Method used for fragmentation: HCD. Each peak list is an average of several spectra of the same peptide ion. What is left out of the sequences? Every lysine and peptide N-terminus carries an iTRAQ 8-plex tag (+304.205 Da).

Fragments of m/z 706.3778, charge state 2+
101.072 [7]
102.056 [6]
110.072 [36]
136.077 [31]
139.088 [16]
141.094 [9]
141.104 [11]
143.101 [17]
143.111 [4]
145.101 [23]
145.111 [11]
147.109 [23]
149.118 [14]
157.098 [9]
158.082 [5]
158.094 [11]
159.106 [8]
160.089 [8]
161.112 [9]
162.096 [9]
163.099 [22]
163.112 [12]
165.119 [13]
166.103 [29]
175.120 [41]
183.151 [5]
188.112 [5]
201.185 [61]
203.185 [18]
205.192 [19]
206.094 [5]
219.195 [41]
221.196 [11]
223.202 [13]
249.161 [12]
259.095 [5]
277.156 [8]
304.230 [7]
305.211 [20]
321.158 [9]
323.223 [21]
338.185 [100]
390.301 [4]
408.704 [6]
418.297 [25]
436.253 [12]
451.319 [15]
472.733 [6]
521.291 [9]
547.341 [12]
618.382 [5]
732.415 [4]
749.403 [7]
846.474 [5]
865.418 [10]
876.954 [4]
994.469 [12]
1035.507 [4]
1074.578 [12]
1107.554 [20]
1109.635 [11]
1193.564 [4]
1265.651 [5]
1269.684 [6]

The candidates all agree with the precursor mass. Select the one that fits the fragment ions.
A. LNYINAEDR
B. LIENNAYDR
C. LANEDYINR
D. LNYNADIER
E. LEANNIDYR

It is E, LEANNIDYR.

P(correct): 99%
Matched peaks:
y1: 175.120
y2: 338.185
y7: 865.418
y8: 994.469
b1: 418.297
b2: 547.341
b3: 618.382
b4: 732.415
b5: 846.474
b7: 1074.578
y1-NH3: 158.094
y2-NH3: 321.158
a1: 390.301
imm(E): 102.056
imm(Y): 136.077
whole tag: 305.211